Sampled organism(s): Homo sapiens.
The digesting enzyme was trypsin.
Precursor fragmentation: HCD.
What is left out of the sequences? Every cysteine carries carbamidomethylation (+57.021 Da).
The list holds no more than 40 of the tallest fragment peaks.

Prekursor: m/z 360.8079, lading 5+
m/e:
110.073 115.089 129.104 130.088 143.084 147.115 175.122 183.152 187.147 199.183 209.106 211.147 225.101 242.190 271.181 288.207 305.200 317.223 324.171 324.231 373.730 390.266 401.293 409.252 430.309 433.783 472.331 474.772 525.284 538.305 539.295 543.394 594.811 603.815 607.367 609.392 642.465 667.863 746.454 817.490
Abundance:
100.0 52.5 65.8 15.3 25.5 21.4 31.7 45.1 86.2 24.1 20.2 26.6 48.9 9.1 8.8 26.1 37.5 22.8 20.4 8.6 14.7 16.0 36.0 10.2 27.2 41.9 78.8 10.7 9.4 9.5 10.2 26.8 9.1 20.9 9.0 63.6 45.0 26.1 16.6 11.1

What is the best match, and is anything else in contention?
AAPLLKEEMAHHALLR
Estimated probability: 0.99

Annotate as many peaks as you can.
{"110.073": "Imm-H", "115.089": "a2", "143.084": "b2", "175.122": "y1", "183.152": "int. PL-CO", "209.106": "int. AH", "211.147": "int. PL", "242.190": "int. LK", "271.181": "y2-NH3", "288.207": "y2", "305.200": "y5++", "324.231": "int. PLL", "373.730": "y6++", "401.293": "y3", "409.252": "y7++", "472.331": "y4", "474.772": "y8++", "539.295": "y9++", "594.811": "y10-H2O++", "603.815": "y10++", "609.392": "y5", "667.863": "y11++", "746.454": "y6", "817.490": "y7"}

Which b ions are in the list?
b2.